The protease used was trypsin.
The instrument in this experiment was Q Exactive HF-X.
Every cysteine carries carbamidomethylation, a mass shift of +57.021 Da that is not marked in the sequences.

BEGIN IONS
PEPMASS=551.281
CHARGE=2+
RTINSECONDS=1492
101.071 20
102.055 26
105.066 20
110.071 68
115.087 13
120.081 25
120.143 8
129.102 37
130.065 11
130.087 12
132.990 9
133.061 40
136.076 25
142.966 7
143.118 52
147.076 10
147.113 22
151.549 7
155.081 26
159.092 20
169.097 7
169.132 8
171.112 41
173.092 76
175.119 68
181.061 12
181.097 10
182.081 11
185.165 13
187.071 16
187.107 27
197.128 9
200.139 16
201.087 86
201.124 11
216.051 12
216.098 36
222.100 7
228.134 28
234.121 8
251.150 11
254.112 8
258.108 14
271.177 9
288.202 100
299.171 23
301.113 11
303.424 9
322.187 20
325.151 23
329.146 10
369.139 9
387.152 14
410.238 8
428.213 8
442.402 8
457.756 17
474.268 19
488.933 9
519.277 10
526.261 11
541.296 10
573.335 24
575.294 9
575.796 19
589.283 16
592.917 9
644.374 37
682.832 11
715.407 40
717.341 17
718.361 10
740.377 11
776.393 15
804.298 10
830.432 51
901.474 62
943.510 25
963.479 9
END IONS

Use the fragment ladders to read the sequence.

With m/z 551.281 and charge 2+, the precursor has a neutral mass of 1100.547 Da.

y ions in order from the C-terminus, measured from water plus a proton (19.018):
y1 175.119: +156.101 = R
y2 288.202: +113.083 = L/I
y(n) 474.268: +186.066 = possibly W, or A + D, or E + G (order not shown)
y(n) 573.335: +99.067 = V
y(n) 644.374: +71.039 = A
y(n) 715.407: +71.033 = A
y(n) 830.432: +115.025 = D
y(n) 901.474: +71.042 = A
The whole peptide (MH+) lies 200.08 above the last y ion, matching possibly A + E (order not shown)

b series, read from the N-terminus, starting from a proton (1.007):
b2 201.087: +200.080 = possibly A + E (order not shown)
b(n) 387.152: +186.065 = possibly W, or A + D, or E + G (order not shown)

What the steps support is <gap 200.080>ADAAV<gap 186.066>LR; they leave the rest open. Leu and Ile weigh the same, so both are written L.

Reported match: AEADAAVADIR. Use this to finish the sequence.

- AE: calculated 200.080, observed 200.080
- AD: calculated 186.064, observed 186.066
Total: 1100.546 Da calculated, 1100.547 Da from the precursor.

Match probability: 0.99
Identified fragments:
288.202  y2+
201.087  b2+
173.092  a2+
175.119  y1+
901.474  y9+
830.432  y8+
715.407  y7+
644.374  y6+
102.055  imm(E)
573.335  y5+
474.268  y4+
387.152  b4+
258.108  internal-ADA
329.146  internal-ADAA
369.139  b4-H2O+
271.177  y2-NH3+
254.112  b3-H2O+